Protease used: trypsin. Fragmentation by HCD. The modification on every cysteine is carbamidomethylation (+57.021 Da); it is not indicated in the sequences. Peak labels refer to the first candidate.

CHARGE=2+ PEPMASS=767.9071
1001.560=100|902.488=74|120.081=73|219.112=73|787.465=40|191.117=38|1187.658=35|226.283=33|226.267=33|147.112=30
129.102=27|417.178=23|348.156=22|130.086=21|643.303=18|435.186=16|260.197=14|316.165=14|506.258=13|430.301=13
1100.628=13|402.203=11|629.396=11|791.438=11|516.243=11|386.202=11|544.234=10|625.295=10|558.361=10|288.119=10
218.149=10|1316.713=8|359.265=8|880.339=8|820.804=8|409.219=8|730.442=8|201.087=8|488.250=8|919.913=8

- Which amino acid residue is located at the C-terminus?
  Lysine, symbol K.

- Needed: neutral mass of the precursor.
  It comes to 1533.800 Da, via (m/z − 1.00728) × 2.

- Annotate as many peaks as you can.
  147.11 → y1+
260.20 → y2+
359.27 → y3+
430.30 → y4+
558.36 → y5+
629.40 → y6+
730.44 → y7+
787.47 → y8+
902.49 → y9+
1001.56 → y10+
1100.63 → y11+
1187.66 → y12+
1316.71 → y13+
219.11 → b2+
348.16 → b3+
435.19 → b4+
129.10 → y1-H2O+
130.09 → y1-NH3+
417.18 → b4-H2O+
516.24 → b5-H2O+
191.12 → a2+
201.09 → int(AE)
288.12 → int(AES)
120.08 → immonium F

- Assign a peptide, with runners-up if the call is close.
  FAESVVDGTAQAVLK [high]